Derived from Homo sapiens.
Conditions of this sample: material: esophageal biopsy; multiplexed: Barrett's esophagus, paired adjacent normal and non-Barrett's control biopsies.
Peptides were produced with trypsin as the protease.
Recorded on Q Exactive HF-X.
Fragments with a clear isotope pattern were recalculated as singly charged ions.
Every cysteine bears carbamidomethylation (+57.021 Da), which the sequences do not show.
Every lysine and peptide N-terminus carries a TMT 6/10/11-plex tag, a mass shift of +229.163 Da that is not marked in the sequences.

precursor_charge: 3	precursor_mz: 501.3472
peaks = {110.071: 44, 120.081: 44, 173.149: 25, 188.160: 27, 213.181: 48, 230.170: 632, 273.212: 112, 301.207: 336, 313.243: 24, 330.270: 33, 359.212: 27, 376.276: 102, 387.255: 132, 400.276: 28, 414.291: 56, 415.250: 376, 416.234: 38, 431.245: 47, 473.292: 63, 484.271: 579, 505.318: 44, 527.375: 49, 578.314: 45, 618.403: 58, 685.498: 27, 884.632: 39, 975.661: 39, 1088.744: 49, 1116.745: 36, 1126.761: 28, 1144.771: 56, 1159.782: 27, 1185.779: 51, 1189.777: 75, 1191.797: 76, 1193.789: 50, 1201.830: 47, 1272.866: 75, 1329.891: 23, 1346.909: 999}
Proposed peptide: ALLKLEK (0.99)
Modifications: only the fixed ones; Calculated monoisotopic mass: 1501.0212 Da; Precursor error: -0.9 ppm; Share of listed intensity explained: 34%; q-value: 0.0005; Species: Homo sapiens; Neutral mass: 1501.020 Da
Assignments: 230.170 (whole tag) | 301.207 (b1) | 273.212 (a1) | 376.276 (y1) | 618.403 (y3) | 414.291 (b2) | 1088.744 (y5) | 527.375 (b3) | 1201.830 (y6) | 505.318 (y2) | 884.632 (b4) | 975.661 (y4) | 1126.761 (b6)